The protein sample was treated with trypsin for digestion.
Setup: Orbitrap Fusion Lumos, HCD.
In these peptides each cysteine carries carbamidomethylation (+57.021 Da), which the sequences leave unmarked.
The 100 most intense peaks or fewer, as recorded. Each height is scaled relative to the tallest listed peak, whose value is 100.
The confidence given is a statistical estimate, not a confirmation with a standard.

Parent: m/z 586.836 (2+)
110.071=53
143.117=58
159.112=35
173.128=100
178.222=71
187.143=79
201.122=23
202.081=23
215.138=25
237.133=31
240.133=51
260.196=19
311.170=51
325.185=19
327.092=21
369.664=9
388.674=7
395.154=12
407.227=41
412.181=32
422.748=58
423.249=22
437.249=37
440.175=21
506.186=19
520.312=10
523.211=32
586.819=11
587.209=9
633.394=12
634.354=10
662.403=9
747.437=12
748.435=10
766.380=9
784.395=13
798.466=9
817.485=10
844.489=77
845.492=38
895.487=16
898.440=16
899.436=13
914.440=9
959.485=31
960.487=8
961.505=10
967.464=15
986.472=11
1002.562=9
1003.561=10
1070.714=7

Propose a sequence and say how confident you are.
* GLSAPLNIPYK (0.99)

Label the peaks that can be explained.
a2 at 143.117 | b3-H2O at 240.133 | b4-H2O at 311.170 | int PLN at 325.185 | y3 at 407.227 | y7++ at 422.748 | y7++ M+1 at 423.249 | y4 at 520.312 | y5 at 634.354 | y6 at 747.437 | y6 M+1 at 748.435 | y7 at 844.489 | y7 M+1 at 845.492 | y9 at 1002.562 | y9 M+1 at 1003.561

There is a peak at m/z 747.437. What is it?
m/z 747.437 is y6: the last 6 residues (LNIPYK), charge 1+.

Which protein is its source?
Extracellular solute-binding protein, family protein 3 (MSMEG_0114, A0QNP2), residues 96 to 106.

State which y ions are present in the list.
y3, y4, y5, y6, y7 and y9.